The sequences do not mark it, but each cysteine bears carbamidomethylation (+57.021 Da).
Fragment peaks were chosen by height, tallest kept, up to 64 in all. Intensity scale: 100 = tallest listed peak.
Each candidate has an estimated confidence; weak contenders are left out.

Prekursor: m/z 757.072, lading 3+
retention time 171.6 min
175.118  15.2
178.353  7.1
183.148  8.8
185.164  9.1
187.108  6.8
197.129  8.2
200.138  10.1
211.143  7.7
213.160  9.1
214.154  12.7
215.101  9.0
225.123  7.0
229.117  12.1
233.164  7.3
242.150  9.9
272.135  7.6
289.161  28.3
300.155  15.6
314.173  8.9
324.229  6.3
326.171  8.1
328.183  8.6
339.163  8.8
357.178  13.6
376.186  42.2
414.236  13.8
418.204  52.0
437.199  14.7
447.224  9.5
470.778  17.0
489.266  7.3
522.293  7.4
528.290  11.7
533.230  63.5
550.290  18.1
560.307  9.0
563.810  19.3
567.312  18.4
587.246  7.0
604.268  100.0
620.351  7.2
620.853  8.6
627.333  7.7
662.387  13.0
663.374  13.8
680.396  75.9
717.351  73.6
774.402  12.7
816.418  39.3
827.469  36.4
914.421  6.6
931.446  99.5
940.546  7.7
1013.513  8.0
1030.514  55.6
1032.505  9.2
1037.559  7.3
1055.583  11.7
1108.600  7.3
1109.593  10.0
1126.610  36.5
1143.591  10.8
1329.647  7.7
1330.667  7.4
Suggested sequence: QLDPLIFLDALVDVLADENR
Estimated confidence: 99%
PTMs: none
Elemental formula: C102H165N25O33
Backbone bonds with an ion: 17 of 19
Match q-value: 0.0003
Residues whose order the peaks leave open: Q1-L2, P4-L5
Peak labels:
* 175.118 = y1
* 183.148 = int PL-CO
* 185.164 = int LV-CO
* 187.108 = int VD-CO
* 211.143 = int PL
* 213.160 = int LV
* 214.154 = a2
* 215.101 = int VD
* 225.123 = b2-NH3
* 229.117 = int LD
* 242.150 = b2
* 272.135 = y2-NH3
* 289.161 = y2
* 300.155 = int LDA
* 314.173 = int VDV
* 324.229 = int PLI
* 326.171 = int LDP
* 328.183 = int LVD
* 339.163 = b3-H2O
* 357.178 = b3
* 376.186 = int FLD
* 418.204 = y3
* 437.199 = b4-NH3
* 447.224 = int FLDA
* 489.266 = int IFLD
* 533.230 = y4
* 550.290 = b5-NH3
* 567.312 = b5
* 587.246 = y5-NH3
* 604.268 = y5
* 662.387 = b6-H2O
* 663.374 = b6-NH3
* 680.396 = b6
* 717.351 = y6
* 816.418 = y7
* 827.469 = b7
* 914.421 = y8-NH3
* 931.446 = y8
* 940.546 = b8
* 1030.514 = y9
* 1037.559 = b9-H2O
* 1055.583 = b9
* 1108.600 = b10-H2O
* 1109.593 = b10-NH3
* 1126.610 = b10
* 1143.591 = y10

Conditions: The material is from Arabidopsis thaliana. Purified TPLATE complex crosslinked with DSSO in solution, reduced, alkylated, Trypsin/LysC digested; nanoLC on 50 cm μPAC C18 column, Orbitrap Fusion Lumos data-dependent acquisition with stepped HCD. Digested with trypsin.